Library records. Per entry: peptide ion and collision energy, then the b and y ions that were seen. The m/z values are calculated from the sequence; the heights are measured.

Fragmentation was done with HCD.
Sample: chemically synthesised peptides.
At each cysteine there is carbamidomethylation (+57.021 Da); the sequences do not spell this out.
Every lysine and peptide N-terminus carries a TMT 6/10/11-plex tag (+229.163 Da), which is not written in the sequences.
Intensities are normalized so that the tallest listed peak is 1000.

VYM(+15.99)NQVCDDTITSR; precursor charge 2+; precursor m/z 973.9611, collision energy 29
-----
- 175.119 = 180 y1
- 329.239 = 580 b1
- 363.199 = 80 y3
- 476.283 = 50 y4
- 492.302 = 140 b2
- 577.330 = 1000 y5
- 639.337 = 70 b3
- 692.357 = 660 y6
- 753.380 = 50 b4
- 807.384 = 50 y7
- 881.439 = 70 b5
- 967.415 = 170 y8
- 980.507 = 220 b6
- 1066.483 = 150 y9
- 1255.565 = 340 b8
- 1308.585 = 220 y11
- 1370.592 = 410 b9
- 1455.620 = 70 y12
- 1584.724 = 50 b11
- 1618.684 = 330 y13
-----

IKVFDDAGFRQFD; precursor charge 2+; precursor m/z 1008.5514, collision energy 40
-----
- 134.045 = 20 y1
- 281.113 = 30 y2
- 343.254 = 210 b1
- 565.273 = 80 y4
- 588.855 = 310 b6++
- 624.374 = 90 b7++
- 652.884 = 190 b8++
- 700.512 = 250 b2
- 726.419 = 70 b9++
- 769.363 = 60 y6
- 799.581 = 80 b3
- 804.469 = 100 b10++
- 837.428 = 30 y12++
- 840.400 = 1000 y7
- 955.427 = 440 y8
- 1061.676 = 190 b5
- 1070.454 = 40 y9
- 1176.703 = 210 b6
- 1217.522 = 60 y10
- 1316.591 = 60 y11
-----

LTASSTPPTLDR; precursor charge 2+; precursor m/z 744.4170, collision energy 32
-----
- 175.119 = 1000 y1
- 290.146 = 40 y2
- 343.254 = 700 b1
- 403.230 = 40 y3
- 444.302 = 310 b2
- 487.251 = 10 y9++
- 504.278 = 10 y4
- 515.339 = 270 b3
- 601.330 = 60 y5
- 602.371 = 200 b4
- 689.403 = 290 b5
- 698.383 = 580 y6
- 790.451 = 920 b6
- 799.431 = 130 y7
- 886.463 = 160 y8
- 973.495 = 320 y9
- 1044.532 = 310 y10
- 1085.604 = 90 b9
- 1145.580 = 860 y11
- 1198.688 = 40 b10
- 1313.715 = 400 b11
-----

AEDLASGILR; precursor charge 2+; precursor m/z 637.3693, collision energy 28
-----
- 175.119 = 550 y1
- 288.203 = 40 y2
- 301.207 = 150 b1
- 430.250 = 170 b2
- 458.309 = 40 y4
- 545.277 = 1000 b3
- 658.361 = 120 b4
- 729.462 = 830 y7
- 816.430 = 60 b6
- 844.489 = 100 y8
- 873.452 = 270 b7
- 973.531 = 130 y9
- 986.536 = 280 b8
- 1099.620 = 240 b9
-----

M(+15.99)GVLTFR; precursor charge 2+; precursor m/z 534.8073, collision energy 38
-----
- 175.119 = 1000 y1
- 322.187 = 149 y2
- 377.206 = 53 b1
- 423.235 = 53 y3
- 434.227 = 32 b2
- 533.295 = 149 b3
- 536.319 = 85 y4
- 635.388 = 64 y5
- 646.380 = 106 b4
- 692.409 = 468 y6
- 747.427 = 192 b5
-----